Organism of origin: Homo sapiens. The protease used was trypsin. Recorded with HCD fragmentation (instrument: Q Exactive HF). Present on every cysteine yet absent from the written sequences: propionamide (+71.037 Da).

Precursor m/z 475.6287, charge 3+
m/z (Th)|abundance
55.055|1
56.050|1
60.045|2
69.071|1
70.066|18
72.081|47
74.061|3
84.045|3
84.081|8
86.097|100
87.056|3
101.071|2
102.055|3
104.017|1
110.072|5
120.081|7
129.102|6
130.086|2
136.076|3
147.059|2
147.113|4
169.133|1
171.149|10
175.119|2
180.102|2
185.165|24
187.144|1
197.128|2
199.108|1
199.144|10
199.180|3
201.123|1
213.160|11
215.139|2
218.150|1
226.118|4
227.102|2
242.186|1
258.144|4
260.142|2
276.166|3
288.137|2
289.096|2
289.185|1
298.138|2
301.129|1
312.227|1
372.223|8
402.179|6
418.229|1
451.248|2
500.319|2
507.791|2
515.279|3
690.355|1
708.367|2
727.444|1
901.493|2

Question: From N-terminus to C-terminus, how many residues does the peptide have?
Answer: Number of residues: 12.

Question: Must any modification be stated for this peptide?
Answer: No reportable modification.

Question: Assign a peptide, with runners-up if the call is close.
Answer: LVVVLCNLKPQK, 0.99

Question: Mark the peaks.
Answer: y1 (147.113); y1 2+ (74.061); y3 (372.223); y4 (500.319); y6 (727.444); y7 (901.493); y7 2+ (451.248); y8 2+ (507.791); b2 (213.160); b3 (312.227); y1-H2O (129.102); y1-NH3 (130.086); y2-NH3 (258.144); a2 (185.165); int(VV-CO) (171.149); int(VV) (199.144); int(PQ) (226.118); int(LK) (242.186); int(LC-CO) (260.142); int(LC) (288.137); int(CN) (289.096); immonium P (70.066); immonium V (72.081); immonium Q-NH3 (84.045); immonium K-NH3 (84.081); immonium L/I (86.097); immonium N (87.056); immonium Q (101.071)
Apparently also in the isolation window: TYHYFSLPEAAK, 3+, precursor 476.24. Ions: y2 (218.150); y3 (289.185); b3 (402.179); y4 (418.229); y5 (515.279)